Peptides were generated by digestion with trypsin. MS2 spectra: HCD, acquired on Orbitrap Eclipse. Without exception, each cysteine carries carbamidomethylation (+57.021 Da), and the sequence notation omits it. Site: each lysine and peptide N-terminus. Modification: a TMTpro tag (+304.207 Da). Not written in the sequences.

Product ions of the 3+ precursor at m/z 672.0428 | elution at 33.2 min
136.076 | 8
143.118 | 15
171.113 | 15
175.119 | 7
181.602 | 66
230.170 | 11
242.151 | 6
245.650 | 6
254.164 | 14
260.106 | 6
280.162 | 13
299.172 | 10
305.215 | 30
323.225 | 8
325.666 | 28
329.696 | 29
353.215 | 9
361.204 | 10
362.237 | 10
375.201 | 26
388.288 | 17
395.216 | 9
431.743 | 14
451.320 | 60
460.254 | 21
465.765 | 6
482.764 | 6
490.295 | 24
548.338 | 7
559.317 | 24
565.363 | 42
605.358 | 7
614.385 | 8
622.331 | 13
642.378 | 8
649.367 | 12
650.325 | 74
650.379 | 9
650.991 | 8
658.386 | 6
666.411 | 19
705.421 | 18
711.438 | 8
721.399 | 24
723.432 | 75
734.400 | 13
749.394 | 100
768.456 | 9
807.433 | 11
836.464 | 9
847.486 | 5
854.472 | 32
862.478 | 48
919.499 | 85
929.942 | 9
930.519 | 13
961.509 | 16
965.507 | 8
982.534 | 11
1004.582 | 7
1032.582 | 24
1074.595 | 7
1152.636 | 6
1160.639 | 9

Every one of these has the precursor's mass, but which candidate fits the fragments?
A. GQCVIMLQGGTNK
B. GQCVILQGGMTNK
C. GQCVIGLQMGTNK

Candidate C. Matching b and y ions: 10 for A, 11 for B and 15 for C.

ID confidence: high, 99%
Peak identities: 451.320 [y1]; 565.363 [y2]; 666.411 [y3]; 723.432 [y4]; 854.472 [y5]; 982.534 [y6]; 1152.636 [y8]; 362.237 [b1]; 490.295 [b2]; 650.325 [b3]; 749.394 [b4]; 862.478 [b5]; 919.499 [b6]; 1032.582 [b7]; 1160.639 [b8]; 548.338 [y2-NH3]; 705.421 [y4-H2O]; 353.215 [y4-H2O^2]; 836.464 [y5-H2O]; 965.507 [y6-NH3]; 482.764 [y6-H2O^2]; 622.331 [a3]; 721.399 [a4]; 1004.582 [a7]; 143.118 [internal IG-CO]; 171.113 [internal IG]; 242.151 [internal LQ]; 260.106 [internal CV]; 299.172 [internal GLQ]; 305.215 [tag ion]